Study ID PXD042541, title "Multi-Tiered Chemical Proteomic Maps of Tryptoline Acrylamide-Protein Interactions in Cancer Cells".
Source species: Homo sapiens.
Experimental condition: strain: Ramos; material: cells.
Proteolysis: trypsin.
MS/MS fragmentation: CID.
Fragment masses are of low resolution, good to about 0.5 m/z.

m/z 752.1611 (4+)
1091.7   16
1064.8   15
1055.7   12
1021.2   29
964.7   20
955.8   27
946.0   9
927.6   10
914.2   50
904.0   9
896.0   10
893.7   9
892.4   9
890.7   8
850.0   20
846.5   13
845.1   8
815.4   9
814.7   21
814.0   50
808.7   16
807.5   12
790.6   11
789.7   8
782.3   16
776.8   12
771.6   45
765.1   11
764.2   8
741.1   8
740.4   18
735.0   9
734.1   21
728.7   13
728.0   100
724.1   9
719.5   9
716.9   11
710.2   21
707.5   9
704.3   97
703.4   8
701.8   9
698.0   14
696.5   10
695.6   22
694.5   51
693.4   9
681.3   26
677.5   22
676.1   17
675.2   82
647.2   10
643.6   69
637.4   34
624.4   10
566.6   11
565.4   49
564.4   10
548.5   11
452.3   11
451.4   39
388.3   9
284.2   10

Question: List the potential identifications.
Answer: (+304.21)-LQEDTSAHQNVVAETLSALENK(+304.21)
Certainty: very high

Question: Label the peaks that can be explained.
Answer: 451.4 -> y1; 452.3 -> y1 13C; 565.4 -> y2; 694.5 -> y3; 695.6 -> y3 13C; 789.7 -> y12²⁺; 790.6 -> b4 or y4-NH3; 807.5 -> y4; 814.0 -> b12²⁺; 846.5 -> y13²⁺; 914.2 -> b14²⁺; 964.7 -> b15²⁺; 1021.2 -> b16²⁺; 1064.8 -> b17²⁺

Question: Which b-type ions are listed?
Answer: b12, b14, b15, b16 and b17.

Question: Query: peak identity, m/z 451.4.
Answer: The annotation at m/z 451.4 is y1, which stands for the last residue (K), charge 1+.